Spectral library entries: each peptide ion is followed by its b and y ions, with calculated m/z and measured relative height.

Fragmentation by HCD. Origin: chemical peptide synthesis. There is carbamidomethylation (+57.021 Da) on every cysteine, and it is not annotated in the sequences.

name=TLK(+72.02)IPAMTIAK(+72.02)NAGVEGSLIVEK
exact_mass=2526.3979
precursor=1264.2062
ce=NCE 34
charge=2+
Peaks
147.113 | 0.06 <y1>
215.139 | 0.09 <b2>
276.155 | 0.06 <y2>
375.224 | 0.12 <y3>
415.255 | 1.00 <b3>
488.308 | 0.08 <y4>
528.339 | 0.07 <b4>
601.392 | 0.04 <y5>
688.424 | 0.03 <y6>
745.445 | 0.13 <y7>
827.466 | 0.01 <b15^2+>
827.470 | 0.01 <b7>
874.488 | 0.10 <y8>
973.556 | 0.04 <y9>
1000.540 | 0.02 <y19^2+>
1030.578 | 0.18 <y10>
1101.615 | 0.10 <y11>
1215.658 | 0.16 <y12>
1415.774 | 0.11 <y13>
1486.811 | 0.15 <y14>
1599.895 | 0.05 <y15>
1700.943 | 0.04 <y16>
1831.983 | 0.02 <y17>

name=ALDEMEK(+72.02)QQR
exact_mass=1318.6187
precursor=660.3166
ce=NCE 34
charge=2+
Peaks
175.119 | 0.35 <y1>
185.128 | 0.27 <b2>
300.155 | 0.27 <b3>
303.178 | 0.17 <y2>
429.198 | 0.08 <b4>
431.236 | 0.25 <y3>
446.221 | 0.02 <y6^2+>
509.232 | 0.01 <b8^2+>
510.743 | 0.01 <y7^2+>
560.238 | 0.01 <b5>
624.798 | 0.01 <y9^2+>
631.352 | 0.42 <y4>
760.395 | 0.60 <y5>
889.397 | 0.02 <b7>
891.435 | 0.58 <y6>
1017.456 | 0.01 <b8>
1020.478 | 0.34 <y7>
1135.505 | 1.00 <y8>
1145.514 | 0.03 <b9>
1248.589 | 0.01 <y9>

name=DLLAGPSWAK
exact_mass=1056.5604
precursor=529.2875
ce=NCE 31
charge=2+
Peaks
147.113 | 0.07 <y1>
218.150 | 0.09 <y2>
229.118 | 1.00 <b2>
323.171 | 0.01 <y6^2+>
342.202 | 0.33 <b3>
404.229 | 0.08 <y3>
413.239 | 0.05 <b4>
470.261 | 0.03 <b5>
491.261 | 0.01 <y4>
588.314 | 0.22 <y5>
645.336 | 0.58 <y6>
716.373 | 0.96 <y7>
829.457 | 0.30 <y8>
840.425 | 0.01 <b8>
942.541 | 0.01 <y9>

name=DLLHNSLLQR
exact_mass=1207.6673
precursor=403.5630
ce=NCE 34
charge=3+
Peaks
175.119 | 1.00 <y1>
208.634 | 0.04 <y3^2+>
229.118 | 0.08 <b2>
303.178 | 0.46 <y2>
416.262 | 0.81 <y3>
434.243 | 0.23 <y7^2+>
479.261 | 0.07 <b4>
529.346 | 0.09 <y4>
593.304 | 0.07 <b5>
616.378 | 0.18 <y5>
680.336 | 0.09 <b6>
730.421 | 0.72 <y6>

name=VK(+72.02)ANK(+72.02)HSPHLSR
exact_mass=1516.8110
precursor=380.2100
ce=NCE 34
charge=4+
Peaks
175.119 | 0.97 <y1>
256.651 | 0.39 <y4^2+>
262.151 | 0.49 <y2>
300.192 | 0.20 <b2>
305.177 | 0.18 <y5^2+>
348.693 | 0.18 <y6^2+>
375.235 | 0.71 <y3>
381.868 | 0.07 <b9^3+>
406.883 | 0.08 <y10^3+>
417.222 | 0.10 <y7^2+>
473.588 | 0.10 <y11^3+>
512.294 | 0.45 <y4>
517.281 | 0.12 <y8^2+>
574.302 | 0.16 <y9^2+>
609.347 | 1.00 <y5>
696.379 | 0.71 <y6>
833.438 | 0.31 <y7>

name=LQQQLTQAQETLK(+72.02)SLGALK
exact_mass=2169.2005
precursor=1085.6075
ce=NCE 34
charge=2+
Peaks
147.113 | 0.25 <y1>
242.150 | 1.00 <b2>
260.197 | 0.29 <y2>
331.234 | 0.13 <y3>
370.208 | 0.81 <b3>
388.255 | 0.64 <y4>
498.267 | 0.43 <b4>
501.340 | 0.37 <y5>
566.335 | 0.09 <y10^2+>
588.372 | 0.92 <y6>
611.351 | 0.25 <b5>
712.399 | 0.11 <b6>
788.488 | 0.60 <y7>
901.572 | 0.24 <y8>
956.013 | 0.08 <b17^2+>
1002.619 | 0.43 <y9>
1131.662 | 0.36 <y10>
1259.721 | 0.43 <y11>
1330.758 | 0.86 <y12>
1458.816 | 0.29 <y13>
1559.864 | 0.64 <y14>
1672.948 | 0.34 <y15>
1801.007 | 0.08 <y16>

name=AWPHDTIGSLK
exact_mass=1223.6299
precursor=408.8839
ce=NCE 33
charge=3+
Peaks
147.113 | 1.00 <y1>
258.124 | 0.26 <b2>
260.197 | 0.48 <y2>
347.229 | 0.20 <y3>
404.250 | 0.32 <y4>
435.738 | 0.88 <y8^2+>
484.264 | 0.35 <y9^2+>
517.334 | 0.15 <y5>
618.382 | 0.27 <y6>
733.409 | 0.64 <y7>
870.468 | 0.25 <y8>

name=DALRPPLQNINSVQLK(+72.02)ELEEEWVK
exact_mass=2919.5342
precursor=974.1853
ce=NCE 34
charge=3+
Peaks
147.113 | 0.43 <y1>
187.071 | 0.15 <b2>
246.181 | 0.21 <y2>
300.155 | 0.21 <b3>
432.261 | 0.42 <y3>
446.256 | 0.08 <b8^2+>
456.257 | 1.00 <b4>
503.277 | 0.28 <b9^2+>
553.309 | 0.08 <b5>
559.819 | 0.22 <b10^2+>
561.303 | 0.25 <y4>
660.357 | 0.18 <b12^2+>
690.346 | 0.29 <y5>
763.446 | 0.27 <b7>
773.920 | 0.11 <b14^2+>
819.388 | 0.28 <y6>
830.462 | 0.08 <b15^2+>
891.505 | 0.37 <b8>
930.521 | 0.25 <b16^2+>
932.472 | 0.39 <y7>
1005.548 | 0.87 <b9>
1061.515 | 0.55 <y8>
1118.632 | 0.28 <b10>
1261.631 | 0.50 <y9>
1319.707 | 0.17 <b12>
1374.715 | 0.36 <y10>
1418.775 | 0.34 <b13>
1502.774 | 0.24 <y11>
1546.834 | 0.16 <b14>
1659.918 | 0.09 <b15>

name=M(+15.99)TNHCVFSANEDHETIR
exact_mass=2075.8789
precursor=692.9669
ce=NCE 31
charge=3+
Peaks
175.119 | 1.00 <y1>
249.090 | 0.11 <b2>
288.203 | 0.06 <y2>
328.180 | 0.34 <y5^2+>
330.615 | 0.05 <b5^2+>
363.133 | 0.01 <b3>
385.693 | 0.33 <y6^2+>
389.251 | 0.16 <y3>
450.215 | 0.09 <y7^2+>
500.192 | 0.07 <b4>
507.236 | 0.28 <y8^2+>
518.293 | 0.27 <y4>
542.755 | 0.21 <y9^2+>
586.271 | 0.20 <y10^2+>
655.352 | 0.47 <y5>
659.805 | 0.10 <y11^2+>
709.339 | 0.12 <y12^2+>
711.774 | 0.02 <b12^2+>
770.379 | 0.20 <y6>
844.825 | 0.01 <b14^2+>
899.422 | 0.42 <y7>
1013.465 | 0.28 <y8>
1084.502 | 0.12 <y9>
1171.534 | 0.04 <y10>
1318.602 | 0.03 <y11>

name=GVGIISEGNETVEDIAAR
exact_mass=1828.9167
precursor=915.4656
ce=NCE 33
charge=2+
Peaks
157.097 | 0.13 <b2>
175.119 | 1.00 <y1>
214.119 | 0.26 <b3>
246.156 | 0.15 <y2>
317.193 | 0.10 <y3>
327.203 | 0.17 <b4>
430.277 | 0.21 <y4>
545.304 | 0.15 <y5>
773.415 | 0.08 <y7>
874.463 | 0.11 <y8>
1003.505 | 0.12 <y9>
1174.570 | 0.21 <y11>
1303.612 | 0.08 <y12>
1390.645 | 0.19 <y13>

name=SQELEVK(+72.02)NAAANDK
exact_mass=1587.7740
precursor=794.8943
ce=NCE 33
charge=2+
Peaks
147.113 | 0.09 <y1>
216.098 | 1.00 <b2>
262.140 | 0.18 <y2>
345.140 | 0.93 <b3>
376.183 | 0.27 <y3>
447.220 | 0.44 <y4>
458.225 | 0.16 <b4>
501.764 | 0.02 <y9^2+>
518.257 | 0.46 <y5>
587.267 | 0.10 <b5>
589.294 | 0.31 <y6>
607.307 | 0.02 <b11^2+>
622.828 | 0.01 <y11^2+>
687.349 | 0.03 <y12^2+>
703.337 | 0.62 <y7>
903.453 | 0.76 <y8>
1002.521 | 0.63 <y9>
1071.532 | 0.03 <b9>
1131.564 | 0.67 <y10>
1244.648 | 0.38 <y11>
1373.691 | 0.37 <y12>

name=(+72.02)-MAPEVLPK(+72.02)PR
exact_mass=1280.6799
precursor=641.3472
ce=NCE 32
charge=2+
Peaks
175.119 | 0.18 <y1>
204.069 | 0.21 <b1>
272.172 | 0.19 <y2>
275.106 | 0.04 <b2>
341.716 | 0.01 <y5^2+>
372.159 | 0.01 <b3>
472.288 | 0.03 <y3>
501.201 | 0.10 <b4>
504.298 | 0.23 <y8^2+>
554.291 | 0.02 <b9^2+>
569.341 | 1.00 <y4>
600.270 | 0.02 <b5>
682.425 | 0.44 <y5>
781.493 | 0.31 <y6>
910.536 | 0.11 <y7>
1007.588 | 0.24 <y8>
1078.625 | 0.01 <y9>